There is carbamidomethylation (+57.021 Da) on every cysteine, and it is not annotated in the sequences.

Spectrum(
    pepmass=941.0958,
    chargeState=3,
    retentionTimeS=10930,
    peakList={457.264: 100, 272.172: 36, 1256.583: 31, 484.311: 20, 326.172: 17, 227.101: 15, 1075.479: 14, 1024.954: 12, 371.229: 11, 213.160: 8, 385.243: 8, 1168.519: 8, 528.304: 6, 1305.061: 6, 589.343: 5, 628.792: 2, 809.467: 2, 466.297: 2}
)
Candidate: LVSGEWTGTMCLTEPHCGTDLGMLR (probable)
Formula: C118H189N33O39S4; Calculated mass: 2820.2703 Da; Error: -1.7 ppm; Explained intensity: 28%; From protein: 3-methylmercaptopropionyl-CoA dehydrogenase (PP_0368, Q88QW6); Position in protein: 154-178; Taxon: Pseudomonas putida; Observed mass: 2820.266 Da
Fragment annotation: 213.160: b_2, 589.343: y_5, 628.792: y_11²⁺, 1024.954: y_18²⁺, 1075.479: y_19²⁺, 1168.519: y_20²⁺, 1256.583: y_11, 1305.061: y_23²⁺

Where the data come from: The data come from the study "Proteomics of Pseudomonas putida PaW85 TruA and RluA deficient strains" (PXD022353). Organism(s): Pseudomonas putida KT2440. Conditions of this sample: strain: PaW85 (KT2440 isogenic); material: whole cells; genotype: wild type; medium: M9 glucose + casamino acids; time: mid-log phase. The peptides come from proteins digested with trypsin. Analysis was carried out on LTQ Orbitrap XL.